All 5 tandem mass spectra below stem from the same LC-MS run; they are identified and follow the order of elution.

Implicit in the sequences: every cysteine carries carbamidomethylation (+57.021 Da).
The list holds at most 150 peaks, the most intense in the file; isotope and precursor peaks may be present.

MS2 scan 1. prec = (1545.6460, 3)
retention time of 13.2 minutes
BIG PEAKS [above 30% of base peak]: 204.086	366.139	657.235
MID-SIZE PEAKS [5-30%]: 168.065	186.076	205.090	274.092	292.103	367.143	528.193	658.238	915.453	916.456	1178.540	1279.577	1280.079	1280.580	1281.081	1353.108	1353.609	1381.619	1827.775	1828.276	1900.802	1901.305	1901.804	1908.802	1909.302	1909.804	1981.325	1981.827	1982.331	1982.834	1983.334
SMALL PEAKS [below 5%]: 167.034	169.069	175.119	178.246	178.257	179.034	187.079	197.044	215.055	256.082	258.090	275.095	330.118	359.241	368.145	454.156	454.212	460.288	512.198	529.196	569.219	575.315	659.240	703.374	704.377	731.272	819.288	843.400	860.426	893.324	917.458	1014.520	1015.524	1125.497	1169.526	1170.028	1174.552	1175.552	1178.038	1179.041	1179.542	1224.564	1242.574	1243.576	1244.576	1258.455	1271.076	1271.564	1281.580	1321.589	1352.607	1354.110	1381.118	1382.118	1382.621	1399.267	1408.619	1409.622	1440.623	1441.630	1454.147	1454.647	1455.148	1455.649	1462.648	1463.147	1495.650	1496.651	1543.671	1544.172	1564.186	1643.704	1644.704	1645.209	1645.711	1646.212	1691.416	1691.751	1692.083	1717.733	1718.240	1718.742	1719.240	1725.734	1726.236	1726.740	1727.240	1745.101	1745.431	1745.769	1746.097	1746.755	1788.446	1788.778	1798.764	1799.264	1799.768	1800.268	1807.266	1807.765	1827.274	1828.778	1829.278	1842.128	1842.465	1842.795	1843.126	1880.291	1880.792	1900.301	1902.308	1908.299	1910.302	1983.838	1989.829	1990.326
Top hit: GLTFQQNASSM[Oxidation]CVPDQDTAIR, glycosylated (about 2280 Da of glycan, composition uncertain), probability 90%
Labelled peaks: 168.065 (oxonium HexNAc-2H2O), 169.069 (oxonium HexNAc-2H2O iso1), 175.119 (y1), 186.076 (oxonium HexNAc-H2O), 187.079 (oxonium HexNAc-H2O iso1), 204.086 (oxonium HexNAc), 205.090 (oxonium HexNAc iso1), 359.241 (y3), 366.139 (oxonium HexHexNAc), 367.143 (oxonium HexHexNAc iso1), 368.145 (oxonium HexHexNAc iso2), 460.288 (y4), 512.198 (oxonium HexHexNAcFuc), 528.193 (oxonium Hex2HexNAc), 529.196 (oxonium Hex2HexNAc iso1), 575.315 (y5), 703.374 (y6), 704.377 (y6 iso1), 843.400 (b8-NH3), 860.426 (b8), 915.453 (y8), 916.456 (y8 iso1), 917.458 (y8 iso2), 1014.520 (y9), 1015.524 (y9 iso1), 1174.552 (y10), 1175.552 (y10 iso1), 1178.038 (Y0(2+)), 1178.540 (Y0(2+) iso1), 1179.041 (Y0(2+) iso2), 1179.542 (Y0(2+) iso3), 1279.577 (Y1(2+)), 1280.079 (Y1(2+) iso1), 1280.580 (Y1(2+) iso2), 1281.081 (Y1(2+) iso3), 1321.589 (y11), 1352.607 (Y1+Fuc(2+)), 1353.108 (Y1+Fuc(2+) iso1), 1353.609 (Y1+Fuc(2+) iso2), 1354.110 (Y1+Fuc(2+) iso3), 1381.118 (Y2(2+)), 1381.619 (Y2(2+) iso1), 1382.118 (Y2(2+) iso2), 1382.621 (Y2(2+) iso3), 1408.619 (y12), 1409.622 (y12 iso1), 1440.623 (b13), 1441.630 (b13 iso1), 1454.147 (Y2+Fuc(2+)), 1454.647 (Y2+Fuc(2+) iso1), 1455.148 (Y2+Fuc(2+) iso2), 1455.649 (Y2+Fuc(2+) iso3), 1495.650 (y13), 1496.651 (y13 iso1)

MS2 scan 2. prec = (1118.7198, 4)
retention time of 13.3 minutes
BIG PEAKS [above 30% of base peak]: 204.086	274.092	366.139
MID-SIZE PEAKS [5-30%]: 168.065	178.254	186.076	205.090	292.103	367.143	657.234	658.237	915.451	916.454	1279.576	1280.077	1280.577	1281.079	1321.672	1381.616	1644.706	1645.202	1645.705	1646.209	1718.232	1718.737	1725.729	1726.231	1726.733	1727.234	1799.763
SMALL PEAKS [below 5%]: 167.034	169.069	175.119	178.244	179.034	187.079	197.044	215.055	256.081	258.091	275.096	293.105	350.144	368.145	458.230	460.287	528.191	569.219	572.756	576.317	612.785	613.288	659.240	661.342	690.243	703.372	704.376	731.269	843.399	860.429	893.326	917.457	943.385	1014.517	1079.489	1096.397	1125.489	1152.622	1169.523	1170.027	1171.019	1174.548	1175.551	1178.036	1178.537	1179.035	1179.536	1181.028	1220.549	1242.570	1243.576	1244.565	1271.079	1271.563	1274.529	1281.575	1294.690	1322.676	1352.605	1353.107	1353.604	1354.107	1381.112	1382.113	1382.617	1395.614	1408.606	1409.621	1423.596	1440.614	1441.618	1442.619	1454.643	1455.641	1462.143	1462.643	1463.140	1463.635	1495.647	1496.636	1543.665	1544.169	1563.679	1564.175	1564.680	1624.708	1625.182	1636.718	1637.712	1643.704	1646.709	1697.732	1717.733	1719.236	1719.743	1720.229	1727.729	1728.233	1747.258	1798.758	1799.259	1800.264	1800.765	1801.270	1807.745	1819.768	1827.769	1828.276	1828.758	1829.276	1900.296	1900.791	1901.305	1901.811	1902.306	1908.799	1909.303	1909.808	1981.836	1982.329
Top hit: GLTFQQNASSM[Oxidation]CVPDQDTAIR carrying about 2117 Da of N-glycan of unsettled composition, probability 90%
Labelled peaks: 168.065 (oxonium HexNAc-2H2O), 169.069 (oxonium HexNAc-2H2O iso1), 175.119 (y1), 186.076 (oxonium HexNAc-H2O), 187.079 (oxonium HexNAc-H2O iso1), 204.086 (oxonium HexNAc), 205.090 (oxonium HexNAc iso1), 274.092 (oxonium NeuAc-H2O), 275.096 (oxonium NeuAc-H2O iso1), 292.103 (oxonium NeuAc), 293.105 (oxonium NeuAc iso1), 366.139 (oxonium HexHexNAc), 367.143 (oxonium HexHexNAc iso1), 368.145 (oxonium HexHexNAc iso2), 458.230 (y8(2+)), 460.287 (y4), 528.191 (oxonium Hex2HexNAc), 657.234 (oxonium HexHexNAcNeuAc), 658.237 (oxonium HexHexNAcNeuAc iso1), 659.240 (oxonium HexHexNAcNeuAc iso2), 703.372 (y6), 704.376 (y6 iso1), 843.399 (b8-NH3), 860.429 (b8), 915.451 (y8), 916.454 (y8 iso1), 917.457 (y8 iso2), 1014.517 (y9), 1174.548 (y10), 1175.551 (y10 iso1), 1178.036 (Y0(2+)), 1178.537 (Y0(2+) iso1), 1179.035 (Y0(2+) iso2), 1179.536 (Y0(2+) iso3), 1279.576 (Y1(2+)), 1280.077 (Y1(2+) iso1), 1280.577 (Y1(2+) iso2), 1281.079 (Y1(2+) iso3), 1381.112 (Y2(2+)), 1381.616 (Y2(2+) iso1), 1382.113 (Y2(2+) iso2), 1382.617 (Y2(2+) iso3), 1408.606 (y12), 1409.621 (y12 iso1), 1423.596 (b13-NH3), 1440.614 (b13), 1441.618 (b13 iso1), 1442.619 (b13 iso2), 1462.143 (Y3(2+)), 1462.643 (Y3(2+) iso1), 1463.140 (Y3(2+) iso2), 1463.635 (Y3(2+) iso3), 1495.647 (y13)

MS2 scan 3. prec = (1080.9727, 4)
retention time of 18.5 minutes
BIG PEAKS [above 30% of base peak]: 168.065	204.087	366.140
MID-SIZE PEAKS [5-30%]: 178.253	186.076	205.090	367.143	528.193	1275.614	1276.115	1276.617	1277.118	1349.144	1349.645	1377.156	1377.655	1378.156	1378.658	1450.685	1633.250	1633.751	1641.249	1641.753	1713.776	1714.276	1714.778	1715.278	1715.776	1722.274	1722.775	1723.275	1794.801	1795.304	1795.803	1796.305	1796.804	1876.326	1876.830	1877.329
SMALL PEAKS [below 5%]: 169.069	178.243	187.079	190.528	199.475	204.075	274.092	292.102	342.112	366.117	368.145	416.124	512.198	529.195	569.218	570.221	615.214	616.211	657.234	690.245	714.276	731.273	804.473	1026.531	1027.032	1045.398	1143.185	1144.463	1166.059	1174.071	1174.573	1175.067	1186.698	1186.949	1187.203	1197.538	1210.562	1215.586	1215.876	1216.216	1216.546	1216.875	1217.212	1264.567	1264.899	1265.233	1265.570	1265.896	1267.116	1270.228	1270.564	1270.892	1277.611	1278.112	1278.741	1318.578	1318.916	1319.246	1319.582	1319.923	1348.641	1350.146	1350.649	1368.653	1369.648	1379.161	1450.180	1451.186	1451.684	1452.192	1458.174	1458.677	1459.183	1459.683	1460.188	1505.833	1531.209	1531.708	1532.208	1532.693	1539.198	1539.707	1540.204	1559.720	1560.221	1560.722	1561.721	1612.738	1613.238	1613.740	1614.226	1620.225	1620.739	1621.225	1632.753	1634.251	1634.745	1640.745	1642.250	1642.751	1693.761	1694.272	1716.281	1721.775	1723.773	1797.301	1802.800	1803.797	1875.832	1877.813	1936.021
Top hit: LAGKPTHVNVSVVMAEVDGTCY plus an N-glycan near 1972 Da; its composition is open, taking the precursor as the M+2 isotope peak, probability 90%
Labelled peaks: 168.065 (oxonium HexNAc-2H2O), 169.069 (oxonium HexNAc-2H2O iso1), 186.076 (oxonium HexNAc-H2O), 187.079 (oxonium HexNAc-H2O iso1), 204.087 (oxonium HexNAc), 205.090 (oxonium HexNAc iso1), 342.112 (y2), 366.140 (oxonium HexHexNAc), 367.143 (oxonium HexHexNAc iso1), 368.145 (oxonium HexHexNAc iso2), 512.198 (oxonium HexHexNAcFuc), 528.193 (oxonium Hex2HexNAc), 529.195 (oxonium Hex2HexNAc iso1), 615.214 (y5), 714.276 (y6), 804.473 (b8), 1045.398 (y9), 1275.614 (Y1(2+)), 1276.115 (Y1(2+) iso1), 1276.617 (Y1(2+) iso2), 1277.118 (Y1(2+) iso3), 1348.641 (Y1+Fuc(2+)), 1349.144 (Y1+Fuc(2+) iso1), 1349.645 (Y1+Fuc(2+) iso2), 1350.146 (Y1+Fuc(2+) iso3), 1377.156 (Y2(2+)), 1377.655 (Y2(2+) iso1), 1378.156 (Y2(2+) iso2), 1378.658 (Y2(2+) iso3), 1450.180 (Y2+Fuc(2+)), 1450.685 (Y2+Fuc(2+) iso1), 1451.186 (Y2+Fuc(2+) iso2), 1451.684 (Y2+Fuc(2+) iso3), 1458.174 (Y3(2+)), 1458.677 (Y3(2+) iso1), 1459.183 (Y3(2+) iso2), 1459.683 (Y3(2+) iso3), 1539.198 (Y4(2+)), 1539.707 (Y4(2+) iso1), 1540.204 (Y4(2+) iso2), 1620.225 (Y5(2+)), 1620.739 (Y5(2+) iso1)

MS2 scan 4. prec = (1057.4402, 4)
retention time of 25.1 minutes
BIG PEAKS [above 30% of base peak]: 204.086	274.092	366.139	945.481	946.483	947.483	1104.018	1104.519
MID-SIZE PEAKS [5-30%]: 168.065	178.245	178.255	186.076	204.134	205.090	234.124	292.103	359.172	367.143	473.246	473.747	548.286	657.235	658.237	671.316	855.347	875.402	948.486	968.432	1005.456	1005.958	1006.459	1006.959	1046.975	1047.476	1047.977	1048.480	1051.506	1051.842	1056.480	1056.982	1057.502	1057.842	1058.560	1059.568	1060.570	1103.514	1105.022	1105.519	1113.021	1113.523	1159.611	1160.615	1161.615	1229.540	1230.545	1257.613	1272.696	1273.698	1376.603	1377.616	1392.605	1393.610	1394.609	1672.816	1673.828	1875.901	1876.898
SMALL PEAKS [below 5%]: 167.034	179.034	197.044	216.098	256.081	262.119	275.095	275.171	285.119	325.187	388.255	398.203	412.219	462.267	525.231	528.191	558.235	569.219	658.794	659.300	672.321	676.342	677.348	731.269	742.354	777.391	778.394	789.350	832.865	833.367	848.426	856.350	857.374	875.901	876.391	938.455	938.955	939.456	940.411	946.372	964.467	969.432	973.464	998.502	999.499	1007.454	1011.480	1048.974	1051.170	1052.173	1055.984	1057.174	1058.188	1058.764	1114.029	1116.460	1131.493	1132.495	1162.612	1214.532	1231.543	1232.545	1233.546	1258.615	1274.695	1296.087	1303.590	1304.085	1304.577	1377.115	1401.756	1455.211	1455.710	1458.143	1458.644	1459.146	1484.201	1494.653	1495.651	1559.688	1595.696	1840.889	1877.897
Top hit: N[Glycan:HexNAc5Hex5Fuc1NeuAc2]TSISTAYMELSSLR, probability 90%
Order not fixed by the main ion series: N1-T2, S3-I4, S5-A7, Y8-L11, S12-R15
Labelled peaks: 168.065 (oxonium HexNAc-2H2O), 186.076 (oxonium HexNAc-H2O), 204.086 (oxonium HexNAc), 205.090 (oxonium HexNAc iso1), 216.098 (b2), 274.092 (oxonium NeuAc-H2O), 275.095 (oxonium NeuAc-H2O iso1), 285.119 (b3-H2O), 292.103 (oxonium NeuAc), 366.139 (oxonium HexHexNAc), 367.143 (oxonium HexHexNAc iso1), 398.203 (b4-H2O), 462.267 (y4), 528.191 (oxonium Hex2HexNAc), 657.235 (oxonium HexHexNAcNeuAc), 658.237 (oxonium HexHexNAcNeuAc iso1), 742.354 (Y2+Fuc(3+)), 938.455 (Y1(2+)), 938.955 (Y1(2+) iso1), 939.456 (Y1(2+) iso2), 998.502 (y8), 999.499 (y8 iso1), 1011.480 (Y1+Fuc(2+)), 1113.021 (Y2+Fuc(2+)), 1113.523 (Y2+Fuc(2+) iso1), 1114.029 (Y2+Fuc(2+) iso2), 1257.613 (y11), 1258.615 (y11 iso1), 1672.816 (Y0), 1673.828 (Y0 iso1), 1875.901 (Y1), 1876.898 (Y1 iso1), 1877.897 (Y1 iso2)

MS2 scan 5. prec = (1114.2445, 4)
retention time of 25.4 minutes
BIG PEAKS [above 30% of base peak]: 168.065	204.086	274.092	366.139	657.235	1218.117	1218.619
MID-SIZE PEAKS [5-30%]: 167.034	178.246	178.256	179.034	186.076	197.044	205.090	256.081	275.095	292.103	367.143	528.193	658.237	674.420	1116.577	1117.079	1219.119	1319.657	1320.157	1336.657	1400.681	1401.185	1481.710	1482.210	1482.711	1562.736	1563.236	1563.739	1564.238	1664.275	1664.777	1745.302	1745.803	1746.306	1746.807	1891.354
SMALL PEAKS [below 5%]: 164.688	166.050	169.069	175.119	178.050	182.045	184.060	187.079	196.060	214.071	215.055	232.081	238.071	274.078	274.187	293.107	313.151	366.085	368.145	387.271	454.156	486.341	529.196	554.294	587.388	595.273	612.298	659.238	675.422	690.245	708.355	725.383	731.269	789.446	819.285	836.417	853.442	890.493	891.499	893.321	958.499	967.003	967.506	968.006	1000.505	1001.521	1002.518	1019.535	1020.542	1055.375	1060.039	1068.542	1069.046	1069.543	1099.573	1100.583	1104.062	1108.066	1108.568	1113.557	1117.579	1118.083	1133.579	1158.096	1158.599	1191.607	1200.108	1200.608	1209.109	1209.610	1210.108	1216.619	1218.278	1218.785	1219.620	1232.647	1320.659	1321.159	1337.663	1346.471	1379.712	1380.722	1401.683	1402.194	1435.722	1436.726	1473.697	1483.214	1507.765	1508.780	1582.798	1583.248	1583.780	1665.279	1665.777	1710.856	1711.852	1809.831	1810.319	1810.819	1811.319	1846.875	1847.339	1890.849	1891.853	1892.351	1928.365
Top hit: LDAPTNLQFVNETDSTVLVR plus an N-glycan near 2222 Da; its composition is open, probability 90%
Labelled peaks: 168.065 (oxonium HexNAc-2H2O), 169.069 (oxonium HexNAc-2H2O iso1), 175.119 (y1), 186.076 (oxonium HexNAc-H2O), 187.079 (oxonium HexNAc-H2O iso1), 204.086 (oxonium HexNAc), 205.090 (oxonium HexNAc iso1), 274.092 (oxonium NeuAc-H2O), 274.187 (y2), 275.095 (oxonium NeuAc-H2O iso1), 292.103 (oxonium NeuAc), 293.107 (oxonium NeuAc iso1), 313.151 (internal-PTN), 366.139 (oxonium HexHexNAc), 367.143 (oxonium HexHexNAc iso1), 368.145 (oxonium HexHexNAc iso2), 387.271 (y3), 486.341 (y4), 528.193 (oxonium Hex2HexNAc), 529.196 (oxonium Hex2HexNAc iso1), 554.294 (internal-PTNLQ), 587.388 (y5), 595.273 (b6-NH3), 612.298 (b6), 657.235 (oxonium HexHexNAcNeuAc), 658.237 (oxonium HexHexNAcNeuAc iso1), 659.238 (oxonium HexHexNAcNeuAc iso2), 674.420 (y6), 675.422 (y6 iso1), 708.355 (b7-NH3), 725.383 (b7), 789.446 (y7), 836.417 (b8-NH3), 853.442 (b8), 890.493 (y8), 891.499 (y8 iso1), 958.499 (y17-NH3(2+)), 967.003 (y17(2+)), 967.506 (y17(2+) iso1), 968.006 (y17(2+) iso2), 1000.505 (b9), 1001.521 (y9-H2O), 1002.518 (y18(2+)), 1019.535 (y9), 1020.542 (y9 iso1), 1060.039 (y19(2+)), 1099.573 (b10), 1100.583 (b10 iso1), 1116.577 (Y0(2+)), 1117.079 (Y0(2+) iso1), 1117.579 (Y0(2+) iso2), 1118.083 (Y0(2+) iso3), 1133.579 (y10), 1218.117 (Y1(2+)), 1218.619 (Y1(2+) iso1), 1219.119 (Y1(2+) iso2), 1219.620 (Y1(2+) iso3), 1232.647 (y11), 1319.657 (Y2(2+)), 1320.157 (Y2(2+) iso1), 1320.659 (Y2(2+) iso2), 1321.159 (Y2(2+) iso3), 1379.712 (y12), 1380.722 (y12 iso1), 1400.681 (Y3(2+)), 1401.185 (Y3(2+) iso1), 1401.683 (Y3(2+) iso2), 1402.194 (Y3(2+) iso3), 1481.710 (Y4(2+)), 1482.210 (Y4(2+) iso1), 1482.711 (Y4(2+) iso2), 1483.214 (Y4(2+) iso3), 1507.765 (y13), 1508.780 (y13 iso1), 1562.736 (Y5(2+)), 1563.236 (Y5(2+) iso1), 1563.739 (Y5(2+) iso2), 1564.238 (Y5(2+) iso3)

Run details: The sample was obtained from Homo sapiens. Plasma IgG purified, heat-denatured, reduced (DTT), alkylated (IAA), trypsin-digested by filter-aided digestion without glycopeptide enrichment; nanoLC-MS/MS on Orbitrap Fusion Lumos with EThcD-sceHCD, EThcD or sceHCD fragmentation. The sample: run type: pooled QC. Cleavage enzyme: trypsin. Instrument: Orbitrap Fusion Lumos (fragmentation by HCD).